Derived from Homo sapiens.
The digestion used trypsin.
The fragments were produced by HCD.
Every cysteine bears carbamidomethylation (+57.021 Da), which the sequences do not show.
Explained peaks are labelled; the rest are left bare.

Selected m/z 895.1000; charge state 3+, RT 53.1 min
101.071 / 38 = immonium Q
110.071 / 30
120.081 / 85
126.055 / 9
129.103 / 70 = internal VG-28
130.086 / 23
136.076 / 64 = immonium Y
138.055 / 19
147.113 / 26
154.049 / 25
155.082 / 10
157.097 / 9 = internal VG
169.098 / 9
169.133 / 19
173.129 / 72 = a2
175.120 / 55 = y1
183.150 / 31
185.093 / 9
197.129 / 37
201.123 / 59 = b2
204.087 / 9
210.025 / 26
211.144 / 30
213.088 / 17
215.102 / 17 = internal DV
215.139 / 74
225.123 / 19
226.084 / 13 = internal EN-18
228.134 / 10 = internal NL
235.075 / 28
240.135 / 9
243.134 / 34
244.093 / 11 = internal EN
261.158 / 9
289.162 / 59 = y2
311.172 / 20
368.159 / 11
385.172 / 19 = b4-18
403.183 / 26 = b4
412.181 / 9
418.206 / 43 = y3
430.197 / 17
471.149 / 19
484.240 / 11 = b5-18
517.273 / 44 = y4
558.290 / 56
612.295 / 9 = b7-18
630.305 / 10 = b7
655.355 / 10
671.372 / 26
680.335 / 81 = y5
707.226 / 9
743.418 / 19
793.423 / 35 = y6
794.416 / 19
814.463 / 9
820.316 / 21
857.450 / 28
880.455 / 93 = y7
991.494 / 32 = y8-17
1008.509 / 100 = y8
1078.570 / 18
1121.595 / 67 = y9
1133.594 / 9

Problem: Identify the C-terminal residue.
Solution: R, arginine.

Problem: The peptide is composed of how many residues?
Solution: 25 residues.

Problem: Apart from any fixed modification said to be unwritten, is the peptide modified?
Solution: Yes, it is modified: oxidation on M13.

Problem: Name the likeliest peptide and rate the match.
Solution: TVSDVGALGGSDM(ox)ENLLQSLYVENR
Probability correct: 99%